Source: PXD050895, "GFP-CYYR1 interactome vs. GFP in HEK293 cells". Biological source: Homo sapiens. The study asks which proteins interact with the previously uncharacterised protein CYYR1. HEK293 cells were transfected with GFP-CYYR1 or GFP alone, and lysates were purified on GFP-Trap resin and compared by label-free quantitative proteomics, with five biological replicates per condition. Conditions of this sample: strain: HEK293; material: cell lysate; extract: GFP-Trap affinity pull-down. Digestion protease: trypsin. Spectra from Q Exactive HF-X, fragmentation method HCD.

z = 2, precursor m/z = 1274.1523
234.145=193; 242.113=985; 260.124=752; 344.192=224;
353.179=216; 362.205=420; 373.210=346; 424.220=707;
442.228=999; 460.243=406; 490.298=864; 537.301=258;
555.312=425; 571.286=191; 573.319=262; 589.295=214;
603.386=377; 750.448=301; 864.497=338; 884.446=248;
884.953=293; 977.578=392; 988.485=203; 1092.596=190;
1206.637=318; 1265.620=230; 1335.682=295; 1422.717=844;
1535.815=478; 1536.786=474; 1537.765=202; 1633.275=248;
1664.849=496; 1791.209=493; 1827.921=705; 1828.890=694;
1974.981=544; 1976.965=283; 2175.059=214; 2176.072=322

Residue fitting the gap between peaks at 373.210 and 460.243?
The residue matching the gap of 87.033 is serine (S), residue mass 87.032.

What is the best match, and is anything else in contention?
STAISLFYELSENDLNFIKQSK, firm, 99%

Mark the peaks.
442.228 → b5-H2O
242.113 → b3-H2O
490.298 → y4
1422.717 → y12
260.124 → b3
424.220 → internal-LFY
1827.921 → y15
1974.981 → y16
1664.849 → y14
1535.815 → y13
555.312 → b6-H2O
362.205 → y3
460.243 → b5
977.578 → y8
603.386 → y5
373.210 → b4
864.497 → y7
2176.072 → y18 13C
1206.637 → y10
750.448 → y6
1335.682 → y11
573.319 → b6
1265.620 → prec-NH3²⁺
344.192 → y3-H2O
2175.059 → y18
234.145 → y2
1092.596 → y9

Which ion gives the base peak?
The peak at m/z 442.228 is b5-H2O: the first 5 residues (STAIS), charge 1+ after loss of water.

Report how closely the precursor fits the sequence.
We calculate m/z 1274.1525, so the error is -0.2 ppm.

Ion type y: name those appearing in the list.
y2, y3, y4, y5, y6, y7, y8, y9, y10, y11, y12, y13, y14, y15, y16 and y18.

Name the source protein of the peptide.
Elongation factor 2 (EEF2, P13639), residues 72 to 93.